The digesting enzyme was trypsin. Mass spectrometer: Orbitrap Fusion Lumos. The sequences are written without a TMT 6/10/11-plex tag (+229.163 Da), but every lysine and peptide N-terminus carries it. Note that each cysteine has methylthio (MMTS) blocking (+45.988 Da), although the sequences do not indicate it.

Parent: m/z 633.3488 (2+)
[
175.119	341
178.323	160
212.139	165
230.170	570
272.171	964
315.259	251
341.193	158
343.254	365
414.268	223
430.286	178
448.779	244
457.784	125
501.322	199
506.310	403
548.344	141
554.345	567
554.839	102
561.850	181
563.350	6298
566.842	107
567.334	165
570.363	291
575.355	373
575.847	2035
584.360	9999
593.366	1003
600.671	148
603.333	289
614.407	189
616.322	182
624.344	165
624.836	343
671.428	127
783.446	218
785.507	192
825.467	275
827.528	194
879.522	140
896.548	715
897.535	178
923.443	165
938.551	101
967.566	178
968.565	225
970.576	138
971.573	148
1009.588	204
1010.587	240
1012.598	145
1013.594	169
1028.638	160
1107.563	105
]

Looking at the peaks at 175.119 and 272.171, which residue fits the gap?
Delta = 97.052; match: proline (P) (residue mass 97.053).

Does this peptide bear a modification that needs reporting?
Yes, this peptide has phosphorylation on S7.

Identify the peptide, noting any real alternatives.
LSALGRS[Phospho]PR - firm, 99%

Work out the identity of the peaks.
* 175.119 = y1
* 272.171 = y2
* 923.443 = y8
* 343.254 = b1
* 430.286 = b2
* 501.322 = b3
* 614.407 = b4
* 671.428 = b5
* 827.528 = b6
* 414.268 = b6^2
* 341.193 = y3-H3PO4
* 825.467 = y8-H3PO4
* 896.548 = b7-H3PO4
* 448.779 = b7-H3PO4^2
* 315.259 = a1
* 584.360 = precursor-H3PO4^2
* 624.344 = precursor-H2O^2
* 624.836 = precursor-NH3^2
* 230.170 = tag ion